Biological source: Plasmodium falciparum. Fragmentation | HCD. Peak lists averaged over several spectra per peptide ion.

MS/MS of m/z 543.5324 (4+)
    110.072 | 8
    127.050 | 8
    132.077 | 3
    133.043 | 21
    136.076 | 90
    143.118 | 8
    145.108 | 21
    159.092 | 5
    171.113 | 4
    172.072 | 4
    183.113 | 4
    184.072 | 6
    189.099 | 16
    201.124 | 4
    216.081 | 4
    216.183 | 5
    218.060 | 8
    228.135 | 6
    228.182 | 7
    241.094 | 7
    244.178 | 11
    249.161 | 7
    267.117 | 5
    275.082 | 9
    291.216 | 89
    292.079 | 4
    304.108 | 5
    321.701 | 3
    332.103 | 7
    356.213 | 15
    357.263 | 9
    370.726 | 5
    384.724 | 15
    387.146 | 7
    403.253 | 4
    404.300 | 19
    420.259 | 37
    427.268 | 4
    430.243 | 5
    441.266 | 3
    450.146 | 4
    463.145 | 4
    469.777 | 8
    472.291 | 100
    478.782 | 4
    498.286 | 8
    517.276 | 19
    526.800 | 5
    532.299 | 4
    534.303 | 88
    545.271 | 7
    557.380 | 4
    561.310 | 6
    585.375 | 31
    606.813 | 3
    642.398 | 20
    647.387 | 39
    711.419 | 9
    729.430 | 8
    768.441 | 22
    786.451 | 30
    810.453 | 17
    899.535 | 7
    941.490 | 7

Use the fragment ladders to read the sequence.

From precursor m/z 543.5324 and charge 4+, the neutral mass comes to 2170.100 Da.

y fragments, read from the C-terminus, starting with one water and one proton (19.018):
y1 291.216: +272.198 = K(+144.10)
y2 420.259: +129.043 = E
y3 534.303: +114.044 = N
y4 647.387: +113.084 = L/I
y5 810.453: +163.066 = Y
y6 941.490: +131.037 = M
Subtracting the last y ion from MH+: 1229.62 = a gap of unknown composition

b ladder, starting at 1.007 for a proton, read from the N-terminus:
b1 244.178: +243.171 = V with the terminal +144.10
b2 357.263: +113.085 = L/I
b3 472.291: +115.028 = D
b4 585.375: +113.084 = L/I
b5 642.398: +57.023 = G
b6 729.430: +87.032 = S
b7 786.451: +57.021 = G
b8 899.535: +113.084 = L/I

b 899.535 plus y 941.490 differs from the neutral mass plus two protons by 331.09 = a gap of unknown composition

What the steps support is [iTRAQ4plex]-VLDLGSGL(331.09 Da)MYLNEK[iTRAQ4plex]; they leave the rest open. Read L as L or I.

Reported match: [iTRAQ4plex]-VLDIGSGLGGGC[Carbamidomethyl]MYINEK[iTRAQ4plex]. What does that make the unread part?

GGGC[Carbamidomethyl] accounts for the 331.09 gap (calc. 331.095).
Total: 2170.101 Da calculated, 2170.100 Da from the precursor.

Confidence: almost certain, 99%
Interpreted peaks:
291.216  y1
420.259  y2
534.303  y3
647.387  y4
810.453  y5
941.490  y6
244.178  b1
357.263  b2
472.291  b3
585.375  b4
642.398  b5
729.430  b6
786.451  b7
899.535  b8
517.276  y3-NH3
711.419  b6-H2O
768.441  b7-H2O
216.183  a1
557.380  a4
143.118  internal IG-CO
171.113  internal IG
172.072  internal GGG
218.060  internal GC[Carbamidomethyl]
228.135  internal IN
275.082  internal GGC[Carbamidomethyl]
292.079  internal C[Carbamidomethyl]M
332.103  internal GGGC[Carbamidomethyl]
133.043  imm C(cam)
136.076  imm Y
145.108  whole tag